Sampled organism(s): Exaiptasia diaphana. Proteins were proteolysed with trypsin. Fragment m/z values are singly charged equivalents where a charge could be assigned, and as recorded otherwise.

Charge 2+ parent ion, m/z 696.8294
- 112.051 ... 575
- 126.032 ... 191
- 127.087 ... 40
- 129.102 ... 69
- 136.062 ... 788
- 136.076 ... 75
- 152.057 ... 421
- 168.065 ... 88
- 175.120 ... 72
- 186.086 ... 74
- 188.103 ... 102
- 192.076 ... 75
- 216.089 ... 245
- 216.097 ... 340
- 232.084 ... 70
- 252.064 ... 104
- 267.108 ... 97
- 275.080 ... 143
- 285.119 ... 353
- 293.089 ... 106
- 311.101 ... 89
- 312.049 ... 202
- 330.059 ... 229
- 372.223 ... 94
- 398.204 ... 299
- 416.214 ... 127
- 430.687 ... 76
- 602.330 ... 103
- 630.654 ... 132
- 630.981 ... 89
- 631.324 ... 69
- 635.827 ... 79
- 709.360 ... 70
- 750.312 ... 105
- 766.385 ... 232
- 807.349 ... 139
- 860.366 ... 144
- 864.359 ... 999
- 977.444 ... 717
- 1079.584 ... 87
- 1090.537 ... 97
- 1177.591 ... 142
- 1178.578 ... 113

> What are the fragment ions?
129.102 = y1-H2O; 188.103 = a2; 216.097 = b2; 285.119 = b3-H2O; 372.223 = y3; 398.204 = b4-H2O; 416.214 = b4; 709.360 = y7-H3PO4; 750.312 = y6; 766.385 = y8-H3PO4; 864.359 = y8; 977.444 = y9; 1079.584 = y11-H3PO4; 1090.537 = y10

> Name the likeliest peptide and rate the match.
NTSIIGGPNS[Phospho]PQK
Estimated probability: 99%

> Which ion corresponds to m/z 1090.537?
Ion y10 is the peak at m/z 1090.537: the last 10 residues (IIGGPNSPQK), charge 1+.

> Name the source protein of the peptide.
Fibronectin type-III domain-containing protein (A0A913X5U7), residues 56 to 68.